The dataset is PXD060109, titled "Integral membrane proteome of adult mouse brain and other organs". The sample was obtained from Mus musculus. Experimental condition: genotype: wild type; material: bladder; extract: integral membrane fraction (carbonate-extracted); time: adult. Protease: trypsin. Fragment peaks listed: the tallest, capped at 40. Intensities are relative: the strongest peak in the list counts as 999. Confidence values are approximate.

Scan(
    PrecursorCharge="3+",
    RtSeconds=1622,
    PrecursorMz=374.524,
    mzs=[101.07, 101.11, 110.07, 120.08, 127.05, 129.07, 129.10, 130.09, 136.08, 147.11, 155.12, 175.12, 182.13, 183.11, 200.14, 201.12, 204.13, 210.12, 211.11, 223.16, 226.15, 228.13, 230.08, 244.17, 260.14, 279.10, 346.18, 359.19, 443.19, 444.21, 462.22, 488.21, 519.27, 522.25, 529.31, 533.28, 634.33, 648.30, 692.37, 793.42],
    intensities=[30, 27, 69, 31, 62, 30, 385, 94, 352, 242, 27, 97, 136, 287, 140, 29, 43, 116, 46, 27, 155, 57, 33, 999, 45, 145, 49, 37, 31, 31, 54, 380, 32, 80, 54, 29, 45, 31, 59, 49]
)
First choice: (+57.02)-VGDTYERPK [0.60]; else VGD(+57.02)TYERPK [0.15]
Positional isomers that this scan does not fully resolve.
Observed mass: 1120.550 Da
Fragment matches for the first candidate:
147.11: y1
244.17: y2
529.31: y4
692.37: y5
793.42: y6
130.09: y1-NH3
226.15: y2-H2O
129.10: a1
101.11: imm(K)
136.08: imm(Y)